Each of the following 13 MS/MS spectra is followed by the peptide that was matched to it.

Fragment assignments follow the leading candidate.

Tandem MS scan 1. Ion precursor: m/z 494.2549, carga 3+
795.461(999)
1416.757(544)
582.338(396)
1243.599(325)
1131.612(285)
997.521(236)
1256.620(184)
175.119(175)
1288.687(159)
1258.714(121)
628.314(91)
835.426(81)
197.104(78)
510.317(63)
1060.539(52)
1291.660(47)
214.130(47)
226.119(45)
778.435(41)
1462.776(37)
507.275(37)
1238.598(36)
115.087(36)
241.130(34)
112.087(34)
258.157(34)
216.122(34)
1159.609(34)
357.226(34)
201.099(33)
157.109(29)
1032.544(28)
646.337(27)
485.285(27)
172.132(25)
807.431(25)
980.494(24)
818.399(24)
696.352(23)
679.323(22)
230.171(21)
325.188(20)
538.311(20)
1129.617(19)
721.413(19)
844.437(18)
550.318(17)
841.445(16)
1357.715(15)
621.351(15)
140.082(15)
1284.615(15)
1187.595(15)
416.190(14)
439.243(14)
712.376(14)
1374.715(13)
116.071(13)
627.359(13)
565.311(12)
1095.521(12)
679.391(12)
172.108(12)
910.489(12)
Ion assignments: imm. R-NH3 at 112.087, y1-H2O+ at 157.109, y1+ at 175.119, y2-CH4SO+ at 258.157, y3-CH4SO+ at 357.226, y4-CH4SO+ at 485.285, b2+ at 507.275, y5-CH4SO+ at 582.338, y5+ at 646.337, b4+ at 679.323, y7-CH4SO+ at 795.461, a5+ at 807.431, b5-NH3+ at 818.399, b5+ at 835.426, y8-CH4SO+ at 910.489, y9-CH4SO+ at 997.521, a7+ at 1032.544, b7+ at 1060.539, a8+ at 1131.612, b8+ at 1159.609
Call: (+304.21)-DSDGRPQVM(+15.99)R (fairly high)
Formula: C53[13C]7H102N18[15N]2O21S
Matched intensity: 52%

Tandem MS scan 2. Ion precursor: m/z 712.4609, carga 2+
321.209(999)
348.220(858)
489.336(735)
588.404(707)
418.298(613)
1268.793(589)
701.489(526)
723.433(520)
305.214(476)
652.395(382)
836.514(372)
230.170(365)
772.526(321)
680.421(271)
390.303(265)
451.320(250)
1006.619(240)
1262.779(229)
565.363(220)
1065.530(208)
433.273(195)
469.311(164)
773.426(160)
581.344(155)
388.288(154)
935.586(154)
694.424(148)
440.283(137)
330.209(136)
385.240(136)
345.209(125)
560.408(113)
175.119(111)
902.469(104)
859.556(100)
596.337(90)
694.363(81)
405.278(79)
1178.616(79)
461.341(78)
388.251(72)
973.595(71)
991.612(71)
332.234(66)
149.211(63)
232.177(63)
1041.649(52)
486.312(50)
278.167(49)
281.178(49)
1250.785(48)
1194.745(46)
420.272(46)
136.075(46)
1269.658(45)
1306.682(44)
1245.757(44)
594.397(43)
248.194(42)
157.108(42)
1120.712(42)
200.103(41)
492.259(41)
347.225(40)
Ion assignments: tag ion at 305.214, a1+ at 390.303, b1+ at 418.298, y1+ at 451.320, a2+ at 461.341, b2+ at 489.336, a3+ at 560.408, y2+ at 565.363, b3+ at 588.404, y3+ at 652.395, b4+ at 701.489, y4+ at 723.433, b5+ at 772.526, y5+ at 836.514, b6+ at 859.556, y6+ at 935.586, b7+ at 973.595, y7+ at 1006.619
Call: (+304.21)-LAVIASNK(+304.21) (high)
Formula: C52[13C]14H116N12[15N]4O17
Matched intensity: 48%

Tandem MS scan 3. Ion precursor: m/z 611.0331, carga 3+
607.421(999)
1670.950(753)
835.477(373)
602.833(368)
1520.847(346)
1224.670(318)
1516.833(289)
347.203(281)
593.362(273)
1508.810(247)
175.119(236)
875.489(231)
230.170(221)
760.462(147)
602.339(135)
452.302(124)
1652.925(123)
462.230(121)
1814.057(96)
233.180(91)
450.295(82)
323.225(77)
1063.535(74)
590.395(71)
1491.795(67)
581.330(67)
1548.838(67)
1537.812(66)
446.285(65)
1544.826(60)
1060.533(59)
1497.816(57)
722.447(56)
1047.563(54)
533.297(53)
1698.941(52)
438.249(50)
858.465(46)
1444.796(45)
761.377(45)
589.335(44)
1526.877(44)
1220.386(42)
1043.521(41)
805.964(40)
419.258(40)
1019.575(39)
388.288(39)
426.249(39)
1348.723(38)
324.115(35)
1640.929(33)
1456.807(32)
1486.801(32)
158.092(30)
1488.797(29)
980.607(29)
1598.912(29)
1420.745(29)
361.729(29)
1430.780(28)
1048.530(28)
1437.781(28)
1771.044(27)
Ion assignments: y1-NH3+ at 158.092, y1+ at 175.119, y3++ at 361.729, b1+ at 419.258, y4++ at 426.249, y2-NH3+ at 590.395, y2+ at 607.421, y3+ at 722.447, b3+ at 980.607, b5+ at 1224.670
Call: (+304.21)-NK(+304.21)EEDK(+304.21)R (fairly high) / (+304.21)-NEK(+304.21)EDK(+304.21)R (very low)
Formula: C60[13C]21H138N16[15N]6O24
Matched intensity: 24%

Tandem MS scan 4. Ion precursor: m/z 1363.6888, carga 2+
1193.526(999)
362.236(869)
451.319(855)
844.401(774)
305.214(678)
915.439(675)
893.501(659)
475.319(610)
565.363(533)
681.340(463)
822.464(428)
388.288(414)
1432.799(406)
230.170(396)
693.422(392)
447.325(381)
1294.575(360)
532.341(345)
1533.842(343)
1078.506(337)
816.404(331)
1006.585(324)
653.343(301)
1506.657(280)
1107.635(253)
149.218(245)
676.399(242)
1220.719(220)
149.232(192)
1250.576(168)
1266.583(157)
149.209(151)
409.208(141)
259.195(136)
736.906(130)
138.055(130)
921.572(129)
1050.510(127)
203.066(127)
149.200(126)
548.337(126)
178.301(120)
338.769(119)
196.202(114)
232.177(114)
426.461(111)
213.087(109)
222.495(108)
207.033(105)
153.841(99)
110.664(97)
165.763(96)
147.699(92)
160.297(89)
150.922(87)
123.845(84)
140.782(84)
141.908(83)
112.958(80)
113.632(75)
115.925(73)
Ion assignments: int(PD) at 213.087, tag ion at 305.214, b1+ at 362.236, a2+ at 447.325, y1+ at 451.319, b2+ at 475.319, b3+ at 532.341, y2-NH3+ at 548.337, y2+ at 565.363, a4+ at 653.343, y3-NH3+ at 676.399, b4+ at 681.340, y3+ at 693.422, a5+ at 816.404, y4+ at 822.464, b5+ at 844.401, y5+ at 893.501, b6+ at 915.439, y6+ at 1006.585, a7+ at 1050.510, b7+ at 1078.506, y7+ at 1107.635, b8+ at 1193.526, y8+ at 1220.719, a9+ at 1266.583, b9+ at 1294.575, y10+ at 1432.799, b11+ at 1506.657, y11+ at 1533.842
Call: [+304.2071]-GIGC[+45.9877]YAYDTPDLTLAEQNK[+304.2071] (fairly high)

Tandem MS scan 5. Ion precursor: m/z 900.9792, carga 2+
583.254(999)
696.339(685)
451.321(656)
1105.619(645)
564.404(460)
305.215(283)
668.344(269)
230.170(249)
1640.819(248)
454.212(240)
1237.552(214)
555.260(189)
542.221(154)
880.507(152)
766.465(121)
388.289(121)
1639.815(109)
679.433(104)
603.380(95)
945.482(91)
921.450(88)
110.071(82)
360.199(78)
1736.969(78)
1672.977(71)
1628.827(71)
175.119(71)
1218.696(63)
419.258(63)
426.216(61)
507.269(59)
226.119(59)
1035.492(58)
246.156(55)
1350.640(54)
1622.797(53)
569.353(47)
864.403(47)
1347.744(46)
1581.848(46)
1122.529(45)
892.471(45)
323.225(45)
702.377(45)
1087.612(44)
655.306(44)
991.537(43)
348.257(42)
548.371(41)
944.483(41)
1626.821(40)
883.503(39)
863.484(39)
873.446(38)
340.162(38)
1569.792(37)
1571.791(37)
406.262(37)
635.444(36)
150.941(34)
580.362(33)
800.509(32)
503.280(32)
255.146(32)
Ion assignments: int(PQ) at 226.119, tag ion at 305.215, int(PQN) at 340.162, a1+ at 426.216, y1+ at 451.321, b1+ at 454.212, int(PQNSD) at 542.221, a2+ at 555.260, y2+ at 564.404, b2+ at 583.254, int(PQNSDI) at 655.306, a3+ at 668.344, y3+ at 679.433, b3+ at 696.339, y4+ at 766.465, y5-NH3+ at 863.484, y5+ at 880.507, precursor-NH3++ at 892.471, b5+ at 921.450, y6-NH3+ at 991.537, b6+ at 1035.492, y7-H2O+ at 1087.612, y7+ at 1105.619, b7+ at 1122.529, y8+ at 1218.696, b8+ at 1237.552, y9+ at 1347.744, b9+ at 1350.640
Call: [+304.2071]-C[+45.9877]ELPQNSDIK[+304.2071] (fairly high)

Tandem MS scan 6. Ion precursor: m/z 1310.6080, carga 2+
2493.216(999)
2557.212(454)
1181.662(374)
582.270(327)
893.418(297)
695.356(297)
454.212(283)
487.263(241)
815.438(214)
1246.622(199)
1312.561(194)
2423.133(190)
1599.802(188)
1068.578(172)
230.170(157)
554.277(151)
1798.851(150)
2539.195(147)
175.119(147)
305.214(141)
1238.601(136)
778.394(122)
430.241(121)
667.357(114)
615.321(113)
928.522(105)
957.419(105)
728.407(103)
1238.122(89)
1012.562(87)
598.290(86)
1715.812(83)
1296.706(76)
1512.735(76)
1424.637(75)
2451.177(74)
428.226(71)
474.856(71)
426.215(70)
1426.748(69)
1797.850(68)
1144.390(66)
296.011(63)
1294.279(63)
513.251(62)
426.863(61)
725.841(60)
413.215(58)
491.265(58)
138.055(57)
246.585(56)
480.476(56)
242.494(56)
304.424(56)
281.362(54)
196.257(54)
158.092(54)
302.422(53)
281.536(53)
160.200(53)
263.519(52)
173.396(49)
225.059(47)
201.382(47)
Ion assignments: y1-NH3+ at 158.092, y1+ at 175.119, tag ion at 305.214, y4-NH3+ at 413.215, a1+ at 426.215, y4+ at 430.241, b1+ at 454.212, y5+ at 487.263, a2+ at 554.277, b2+ at 582.270, y6-NH3+ at 598.290, y6+ at 615.321, a3+ at 667.357, b3+ at 695.356, y7+ at 728.407, b4-CH4SO+ at 778.394, y8+ at 815.438, b5-CH4SO+ at 893.418, y9+ at 928.522, b5+ at 957.419, y11-CH4SO+ at 1068.578, y12-CH4SO+ at 1181.662, b10-CH4SO+ at 1424.637, y16-CH4SO+ at 1599.802
Call: [+304.2071]-C[+45.9877]QLM[+15.9949]DSSEDLGM[+15.9949]LSIQGPASR (fairly high)

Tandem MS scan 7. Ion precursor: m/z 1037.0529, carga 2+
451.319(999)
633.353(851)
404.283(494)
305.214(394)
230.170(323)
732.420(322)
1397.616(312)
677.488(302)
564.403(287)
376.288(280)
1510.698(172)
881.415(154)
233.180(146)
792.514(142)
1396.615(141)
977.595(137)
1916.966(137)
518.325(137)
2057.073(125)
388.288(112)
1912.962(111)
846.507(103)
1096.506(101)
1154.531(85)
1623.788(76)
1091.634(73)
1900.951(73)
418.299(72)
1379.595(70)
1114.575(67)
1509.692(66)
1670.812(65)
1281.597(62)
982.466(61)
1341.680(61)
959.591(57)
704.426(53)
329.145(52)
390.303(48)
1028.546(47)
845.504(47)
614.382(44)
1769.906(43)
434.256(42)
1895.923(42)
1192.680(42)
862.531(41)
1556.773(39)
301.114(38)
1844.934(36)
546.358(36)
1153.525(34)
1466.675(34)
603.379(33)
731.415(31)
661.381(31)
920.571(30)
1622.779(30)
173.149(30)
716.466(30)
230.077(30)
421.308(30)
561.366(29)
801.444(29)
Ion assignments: int(ND) at 230.077, int(GQD) at 301.114, tag ion at 305.214, int(NDV) at 329.145, a1+ at 376.288, b1+ at 404.283, y1+ at 451.319, b2+ at 518.325, y2+ at 564.403, b3+ at 633.353, y3+ at 677.488, a4+ at 704.426, b4+ at 732.420, y4+ at 792.514, b5+ at 881.415, y5+ at 920.571, y6-H2O+ at 959.591, y6+ at 977.595, b6+ at 982.466, precursor-NH3++ at 1028.546, y7+ at 1091.634, b7+ at 1096.506, b8+ at 1153.525, y8+ at 1192.680, b9+ at 1281.597, y9+ at 1341.680, b10-NH3+ at 1379.595, b10+ at 1396.615, b11+ at 1509.692, b12+ at 1622.779
Call: [+304.2071]-VNDVC[+45.9877]TNGQDLIK[+304.2071] (fairly high)

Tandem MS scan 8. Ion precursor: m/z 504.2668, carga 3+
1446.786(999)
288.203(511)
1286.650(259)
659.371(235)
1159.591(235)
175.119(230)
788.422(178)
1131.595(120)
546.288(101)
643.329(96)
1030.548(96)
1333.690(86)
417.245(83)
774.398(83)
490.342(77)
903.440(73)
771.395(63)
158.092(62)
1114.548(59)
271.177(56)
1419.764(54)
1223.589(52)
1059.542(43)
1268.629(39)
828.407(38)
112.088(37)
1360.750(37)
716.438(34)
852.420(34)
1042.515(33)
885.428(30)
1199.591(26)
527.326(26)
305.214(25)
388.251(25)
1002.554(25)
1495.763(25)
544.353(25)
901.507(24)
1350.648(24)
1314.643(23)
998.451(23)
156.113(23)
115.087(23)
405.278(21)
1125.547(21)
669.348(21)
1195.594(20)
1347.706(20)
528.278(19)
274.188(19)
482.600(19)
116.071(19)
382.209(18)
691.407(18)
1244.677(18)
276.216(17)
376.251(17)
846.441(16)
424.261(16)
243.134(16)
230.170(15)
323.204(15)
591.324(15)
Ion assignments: imm. R-NH3 at 112.088, y1-NH3+ at 158.092, y1+ at 175.119, y2-NH3+ at 271.177, y2+ at 288.203, tag ion at 305.214, y3+ at 417.245, y4-H2O+ at 528.278, b2-CH4SO+ at 544.353, y4+ at 546.288, b2-NH3+ at 591.324, y5+ at 659.371, y6+ at 774.398, b4-CH4SO+ at 788.422, b4+ at 852.420, y7-H2O+ at 885.428, b5-CH4SO+ at 901.507, y7+ at 903.440, b6-CH4SO+ at 1030.548, y8-NH3+ at 1042.515, y8+ at 1059.542, b7-CH4SO+ at 1159.591, a7+ at 1195.594, b7+ at 1223.589
Call: (+304.21)-M(+15.99)REDLEELR (high)
Formula: C56[13C]7H108N16[15N]2O22S
Matched intensity: 48%

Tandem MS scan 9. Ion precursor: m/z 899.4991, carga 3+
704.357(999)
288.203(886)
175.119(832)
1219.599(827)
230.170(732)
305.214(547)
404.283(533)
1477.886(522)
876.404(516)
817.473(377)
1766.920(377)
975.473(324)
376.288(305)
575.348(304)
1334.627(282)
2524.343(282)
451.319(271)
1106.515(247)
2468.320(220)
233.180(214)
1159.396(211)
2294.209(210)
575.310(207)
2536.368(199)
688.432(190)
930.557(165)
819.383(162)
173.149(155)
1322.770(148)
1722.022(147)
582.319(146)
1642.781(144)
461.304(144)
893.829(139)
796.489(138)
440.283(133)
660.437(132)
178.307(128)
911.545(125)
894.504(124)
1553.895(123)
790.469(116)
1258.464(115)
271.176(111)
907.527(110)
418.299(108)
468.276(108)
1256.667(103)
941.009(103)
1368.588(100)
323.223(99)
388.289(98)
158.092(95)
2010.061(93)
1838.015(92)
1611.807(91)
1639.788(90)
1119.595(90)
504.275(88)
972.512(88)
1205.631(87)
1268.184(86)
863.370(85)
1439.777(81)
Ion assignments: y1-NH3+ at 158.092, y1+ at 175.119, y2-NH3+ at 271.176, y2+ at 288.203, tag ion at 305.214, a1+ at 376.288, b1+ at 404.283, b2+ at 461.304, y4+ at 504.275, y5+ at 575.310, b3+ at 575.348, a4+ at 660.437, b4+ at 688.432, y6+ at 704.357, b5+ at 817.473, y7+ at 819.383, y8+ at 876.404, precursor-NH3+++ at 893.829, b6+ at 930.557, y9+ at 975.473, y10+ at 1106.515, y11+ at 1219.599, y12+ at 1334.627, b8+ at 1477.886, b10+ at 1722.022, y13+ at 1766.920
Call: (+304.21)-VGNIEIK(+304.21)DLMVGDEASELR (high)
Formula: C104[13C]14H200N26[15N]4O38S
Matched intensity: 63%

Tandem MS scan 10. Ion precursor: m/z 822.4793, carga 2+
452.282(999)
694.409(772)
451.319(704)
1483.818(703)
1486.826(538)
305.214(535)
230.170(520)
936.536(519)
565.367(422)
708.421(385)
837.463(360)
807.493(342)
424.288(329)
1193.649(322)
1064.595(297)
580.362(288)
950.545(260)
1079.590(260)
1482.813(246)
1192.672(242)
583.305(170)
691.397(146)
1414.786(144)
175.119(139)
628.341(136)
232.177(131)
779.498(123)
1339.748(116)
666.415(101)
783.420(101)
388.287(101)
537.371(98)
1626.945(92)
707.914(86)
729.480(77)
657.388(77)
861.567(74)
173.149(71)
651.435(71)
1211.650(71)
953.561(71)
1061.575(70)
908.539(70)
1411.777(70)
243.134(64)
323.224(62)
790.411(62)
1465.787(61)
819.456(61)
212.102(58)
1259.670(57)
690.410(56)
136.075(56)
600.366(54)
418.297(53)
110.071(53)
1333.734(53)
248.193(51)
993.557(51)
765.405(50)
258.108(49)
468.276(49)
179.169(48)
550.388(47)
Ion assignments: int(IE) at 243.134, int(EQ) at 258.108, tag ion at 305.214, a1+ at 424.288, y1+ at 451.319, b1+ at 452.282, a2+ at 537.371, b2+ at 565.367, y2+ at 580.362, a3+ at 666.415, y3-H2O+ at 690.410, y3-NH3+ at 691.397, b3+ at 694.409, y3+ at 708.421, a4+ at 779.498, b4+ at 807.493, y4-H2O+ at 819.456, y4+ at 837.463, a5+ at 908.539, b5+ at 936.536, y5+ at 950.545, y6-H2O+ at 1061.575, b6+ at 1064.595, y6+ at 1079.590, y7+ at 1192.672
Call: (+304.21)-FIELEQEK(+304.21) (high)
Formula: C63[13C]14H124N12[15N]4O22
Matched intensity: 60%

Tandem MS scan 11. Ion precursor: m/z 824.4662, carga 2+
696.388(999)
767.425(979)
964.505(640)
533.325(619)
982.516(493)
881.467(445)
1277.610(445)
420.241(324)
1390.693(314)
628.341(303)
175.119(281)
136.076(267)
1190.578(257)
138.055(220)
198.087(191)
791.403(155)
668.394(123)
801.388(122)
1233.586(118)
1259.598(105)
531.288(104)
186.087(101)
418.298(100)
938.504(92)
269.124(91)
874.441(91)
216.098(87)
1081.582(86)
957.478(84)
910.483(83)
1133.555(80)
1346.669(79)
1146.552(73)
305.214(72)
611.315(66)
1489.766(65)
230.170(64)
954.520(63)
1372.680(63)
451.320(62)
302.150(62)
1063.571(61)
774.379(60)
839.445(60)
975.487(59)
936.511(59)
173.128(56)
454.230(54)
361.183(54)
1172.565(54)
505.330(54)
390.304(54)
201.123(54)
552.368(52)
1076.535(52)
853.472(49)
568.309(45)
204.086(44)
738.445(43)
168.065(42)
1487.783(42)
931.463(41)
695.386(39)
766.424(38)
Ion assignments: imm. Y at 136.076, tag ion at 305.214, a1+ at 390.304, b1+ at 418.298, y1+ at 451.320, y2+ at 552.368, y3+ at 738.445, b4+ at 839.445, b5+ at 910.483
Call: (+304.21)-IYEEAWTK(+304.21) (fairly high)
Formula: C65[13C]14H120N12[15N]4O21
Matched intensity: 8%

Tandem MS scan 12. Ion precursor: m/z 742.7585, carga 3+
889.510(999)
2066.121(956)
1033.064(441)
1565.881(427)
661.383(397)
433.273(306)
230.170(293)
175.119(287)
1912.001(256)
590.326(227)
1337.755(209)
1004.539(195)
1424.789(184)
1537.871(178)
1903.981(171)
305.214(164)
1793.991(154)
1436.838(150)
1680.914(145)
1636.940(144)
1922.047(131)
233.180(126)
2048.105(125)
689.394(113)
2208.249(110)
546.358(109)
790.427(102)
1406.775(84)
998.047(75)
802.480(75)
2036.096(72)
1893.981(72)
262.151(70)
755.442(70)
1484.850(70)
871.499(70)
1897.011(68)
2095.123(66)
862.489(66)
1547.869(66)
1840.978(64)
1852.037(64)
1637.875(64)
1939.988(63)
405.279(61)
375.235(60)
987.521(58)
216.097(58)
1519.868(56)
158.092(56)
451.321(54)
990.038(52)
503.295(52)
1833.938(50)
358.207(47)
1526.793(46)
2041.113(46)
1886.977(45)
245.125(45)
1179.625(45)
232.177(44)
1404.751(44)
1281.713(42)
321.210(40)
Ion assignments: y1-NH3+ at 158.092, y1+ at 175.119, int(SQ) at 216.097, y2-NH3+ at 245.125, y2+ at 262.151, tag ion at 305.214, y3-NH3+ at 358.207, y3+ at 375.235, a1+ at 405.279, b1+ at 433.273, y4+ at 503.295, b2+ at 546.358, y5+ at 590.326, b3+ at 661.383, y6+ at 689.394, b4+ at 790.427, y7+ at 802.480, b10++ at 862.489, y8-H2O+ at 871.499, y8+ at 889.510, y9+ at 1004.539, b6+ at 1337.755, b7-H2O+ at 1406.775, b7+ at 1424.789, y10+ at 1436.838, b8-H2O+ at 1519.868, b8+ at 1537.871, y11-H2O+ at 1547.869, y11+ at 1565.881, b9+ at 1636.940, y12+ at 1680.914, y13+ at 1793.991, b11+ at 1852.037
Call: (+304.21)-QLDEK(+304.21)DSLVSQLSR (high)
Formula: C83[13C]14H166N22[15N]4O32
Matched intensity: 58%

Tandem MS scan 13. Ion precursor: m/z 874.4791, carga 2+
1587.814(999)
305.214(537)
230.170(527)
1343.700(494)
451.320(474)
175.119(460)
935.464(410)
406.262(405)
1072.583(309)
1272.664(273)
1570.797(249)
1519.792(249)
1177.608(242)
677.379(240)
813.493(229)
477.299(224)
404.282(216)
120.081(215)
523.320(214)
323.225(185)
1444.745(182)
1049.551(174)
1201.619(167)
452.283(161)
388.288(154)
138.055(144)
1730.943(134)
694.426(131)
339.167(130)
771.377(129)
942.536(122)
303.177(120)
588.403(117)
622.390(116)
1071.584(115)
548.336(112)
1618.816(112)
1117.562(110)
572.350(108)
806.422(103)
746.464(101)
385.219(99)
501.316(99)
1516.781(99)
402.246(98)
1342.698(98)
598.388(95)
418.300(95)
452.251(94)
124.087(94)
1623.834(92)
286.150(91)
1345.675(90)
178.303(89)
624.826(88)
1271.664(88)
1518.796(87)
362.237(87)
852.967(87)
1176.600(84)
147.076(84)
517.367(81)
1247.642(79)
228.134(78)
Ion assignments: y1+ at 175.119, y2-NH3+ at 286.150, y2+ at 303.177, tag ion at 305.214, y3-NH3+ at 385.219, y3+ at 402.246, b1+ at 406.262, b2+ at 477.299, y4+ at 501.316, b3+ at 548.336, y5+ at 572.350, b4+ at 677.379, b5+ at 806.422, y7+ at 813.493, b6+ at 935.464, y8+ at 942.536, y9+ at 1071.584, b8+ at 1176.600, b9+ at 1247.642, y11+ at 1271.664, y12+ at 1342.698
Call: (+304.21)-TAAEEELQAVVQR (high)
Formula: C68[13C]7H127N19[15N]2O26
Matched intensity: 33%

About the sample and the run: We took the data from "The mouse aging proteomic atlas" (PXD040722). The biological source of the sample is Mus musculus. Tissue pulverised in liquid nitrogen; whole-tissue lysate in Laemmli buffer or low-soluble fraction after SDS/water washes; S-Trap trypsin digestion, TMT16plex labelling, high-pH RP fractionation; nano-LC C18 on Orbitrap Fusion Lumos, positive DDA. Proteins were proteolysed with trypsin. What were the spectra measured on? Orbitrap Fusion Lumos.